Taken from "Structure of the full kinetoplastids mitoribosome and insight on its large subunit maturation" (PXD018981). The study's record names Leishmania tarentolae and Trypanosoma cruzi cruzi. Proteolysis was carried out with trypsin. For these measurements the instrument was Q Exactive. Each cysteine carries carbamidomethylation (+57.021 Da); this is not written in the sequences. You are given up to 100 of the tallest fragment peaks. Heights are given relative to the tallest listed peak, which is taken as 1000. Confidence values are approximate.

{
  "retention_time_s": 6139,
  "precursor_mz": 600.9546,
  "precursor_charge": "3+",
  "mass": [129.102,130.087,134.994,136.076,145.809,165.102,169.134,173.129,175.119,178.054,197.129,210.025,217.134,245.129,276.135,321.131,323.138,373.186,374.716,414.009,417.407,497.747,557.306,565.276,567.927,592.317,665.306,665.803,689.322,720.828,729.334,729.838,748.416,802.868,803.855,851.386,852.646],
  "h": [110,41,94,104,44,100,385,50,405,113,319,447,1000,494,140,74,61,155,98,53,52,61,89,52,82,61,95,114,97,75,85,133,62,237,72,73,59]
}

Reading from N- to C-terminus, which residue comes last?
R = arginine.

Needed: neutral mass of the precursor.
Take the m/z, subtract 1.00728, multiply what remains by 3, and you get 1799.842 Da.

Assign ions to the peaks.
- y(1), 175.119
- y(5), 592.317
- y(6), 748.416
- y(6)++, 374.716
- y(8)++, 497.747
- y(11)++, 665.306
- y(12)++, 729.334
- y(13)++, 802.868
- y(14)++, 851.386
- b(2), 197.129
- y(12)-NH3++, 720.828
- a(2), 169.134
- int. PFQ, 373.186
- imm(Y), 136.076
- y(11)++ M+1, 665.803
- y(12)++ M+1, 729.838

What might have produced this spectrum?
VPFQGYDMDRFAAQR (prob. 99%)

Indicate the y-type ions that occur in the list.
y1, y5, y6, y8, y11, y12, y13 and y14.